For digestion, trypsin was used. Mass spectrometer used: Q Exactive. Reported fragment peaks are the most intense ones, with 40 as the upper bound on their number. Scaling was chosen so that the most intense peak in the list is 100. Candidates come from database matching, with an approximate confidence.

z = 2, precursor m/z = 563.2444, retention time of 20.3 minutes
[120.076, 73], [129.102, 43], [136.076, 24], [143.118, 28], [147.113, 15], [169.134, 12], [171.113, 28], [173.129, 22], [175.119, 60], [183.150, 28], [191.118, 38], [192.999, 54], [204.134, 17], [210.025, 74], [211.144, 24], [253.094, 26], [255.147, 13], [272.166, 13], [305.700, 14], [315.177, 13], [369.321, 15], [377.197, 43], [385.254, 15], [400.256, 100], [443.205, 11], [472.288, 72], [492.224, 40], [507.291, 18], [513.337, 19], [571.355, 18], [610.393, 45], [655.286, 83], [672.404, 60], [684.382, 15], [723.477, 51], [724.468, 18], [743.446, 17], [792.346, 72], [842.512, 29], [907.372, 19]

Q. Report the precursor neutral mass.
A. The neutral mass is 1124.474 Da, from (m/z − 1.00728) × 2.

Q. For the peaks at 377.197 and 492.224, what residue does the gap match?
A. Spacing 115.027 -> aspartate (D), residue mass 115.027.

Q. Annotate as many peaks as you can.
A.
- 175.12: y1
- 377.20: y3
- 492.22: y4
- 655.29: y5
- 792.35: y6
- 907.37: y7
- 191.12: a2
- 136.08: Imm-Y

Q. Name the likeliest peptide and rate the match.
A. AFDHYDMAR, firm, 99%

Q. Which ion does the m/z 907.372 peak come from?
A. What appears at m/z 907.372 is y7, namely the last 7 residues (DHYDMAR), charge 1+.

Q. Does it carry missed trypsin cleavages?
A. No missed sites.

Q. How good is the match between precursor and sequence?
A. Calc. m/z 563.2427, error +2.9 ppm.